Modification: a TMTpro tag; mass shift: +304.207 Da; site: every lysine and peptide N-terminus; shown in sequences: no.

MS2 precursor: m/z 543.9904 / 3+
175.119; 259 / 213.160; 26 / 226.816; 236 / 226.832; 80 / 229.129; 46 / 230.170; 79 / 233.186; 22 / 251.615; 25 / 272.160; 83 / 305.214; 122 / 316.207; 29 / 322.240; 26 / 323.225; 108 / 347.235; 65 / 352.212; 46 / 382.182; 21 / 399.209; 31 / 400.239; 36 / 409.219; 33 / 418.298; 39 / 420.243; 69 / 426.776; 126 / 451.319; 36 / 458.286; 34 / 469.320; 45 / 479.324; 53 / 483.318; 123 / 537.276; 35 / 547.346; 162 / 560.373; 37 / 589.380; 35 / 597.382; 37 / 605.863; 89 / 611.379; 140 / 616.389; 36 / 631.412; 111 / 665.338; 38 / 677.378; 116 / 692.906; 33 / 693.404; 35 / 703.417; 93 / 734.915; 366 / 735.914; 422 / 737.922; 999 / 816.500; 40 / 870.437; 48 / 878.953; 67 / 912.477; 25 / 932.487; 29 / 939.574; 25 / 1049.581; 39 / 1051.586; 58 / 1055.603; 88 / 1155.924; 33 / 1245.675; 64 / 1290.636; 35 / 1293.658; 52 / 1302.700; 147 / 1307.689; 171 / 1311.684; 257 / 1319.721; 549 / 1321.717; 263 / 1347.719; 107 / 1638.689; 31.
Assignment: DKLQQYAR
Match probability: 99%
Mods: only the fixed ones; Explained intensity: 19%; Bond coverage: 7 of 7; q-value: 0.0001; Precursor neutral mass: 1628.949 Da; Stretches of unproven order: none
Ions assigned: 175.119 y1 | 229.129 y2-NH3 | 305.214 cleaved tag | 409.219 y3 | 420.243 b1 | 426.776 b2^2 | 483.318 b3^2 | 537.276 y4 | 547.346 b4^2 | 605.863 y7^2 | 611.379 b5^2 | 665.338 y5 | 692.906 b6^2 | 693.404 b6^2+i

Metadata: The enzyme used for digestion was trypsin. The instrument in this experiment was Orbitrap Fusion Lumos.